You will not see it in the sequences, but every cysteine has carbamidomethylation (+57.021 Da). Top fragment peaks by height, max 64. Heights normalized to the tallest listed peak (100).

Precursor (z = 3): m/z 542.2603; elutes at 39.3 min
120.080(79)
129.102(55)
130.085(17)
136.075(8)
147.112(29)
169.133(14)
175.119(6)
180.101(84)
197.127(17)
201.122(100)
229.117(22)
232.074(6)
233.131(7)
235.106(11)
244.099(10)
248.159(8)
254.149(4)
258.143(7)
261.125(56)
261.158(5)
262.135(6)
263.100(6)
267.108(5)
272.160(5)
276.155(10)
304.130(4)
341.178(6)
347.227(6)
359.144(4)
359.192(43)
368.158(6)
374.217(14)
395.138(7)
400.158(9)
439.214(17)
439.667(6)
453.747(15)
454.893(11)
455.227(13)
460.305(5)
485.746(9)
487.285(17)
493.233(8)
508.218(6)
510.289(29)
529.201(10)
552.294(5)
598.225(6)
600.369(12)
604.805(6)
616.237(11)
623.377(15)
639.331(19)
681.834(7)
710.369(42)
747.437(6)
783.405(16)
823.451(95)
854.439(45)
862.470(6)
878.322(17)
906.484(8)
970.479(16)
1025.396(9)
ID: FDHESFDFLKPDK [very high, 99%]
Modifications: none
Molecular formula: C76H105N17O23
Calculated monoisotopic mass: 1623.7569 Da
Error: +1.3 ppm
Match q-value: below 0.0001
Source protein: DNA mismatch repair protein (msh-6, Q9N3T8)
Protein positions: 209-221
Protein's organism: Caenorhabditis elegans
Precursor neutral mass: 1623.759 Da
Residues the ladder does not order: none
Assigned peaks: [(120.080, "immonium F"), (129.102, "y1-H2O"), (130.085, "y1-NH3"), (147.112, "y1"), (180.101, "y3^2+"), (235.106, "a2"), (262.135, "y2"), (263.100, "b2"), (341.178, "y3-H2O"), (359.192, "y3"), (374.217, "y6^2+"), (400.158, "b3"), (439.667, "b7^2+"), (454.893, "y11^3+"), (455.227, "y11^3+ isotope"), (487.285, "y4"), (493.233, "y12^3+"), (529.201, "b4"), (598.225, "b5-H2O"), (600.369, "y5"), (616.237, "b5"), (681.834, "y11^2+"), (747.437, "y6"), (862.470, "y7"), (878.322, "b7"), (1025.396, "b8")]

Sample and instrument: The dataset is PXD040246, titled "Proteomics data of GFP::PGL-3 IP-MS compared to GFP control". Species sampled: Caenorhabditis elegans. Experimental condition: material: embryos; treatment: heat stress (26 °C); extract: GFP-Trap immunoprecipitation. Enzyme: trypsin. MS2 spectra: HCD, acquired on Orbitrap Exploris 480.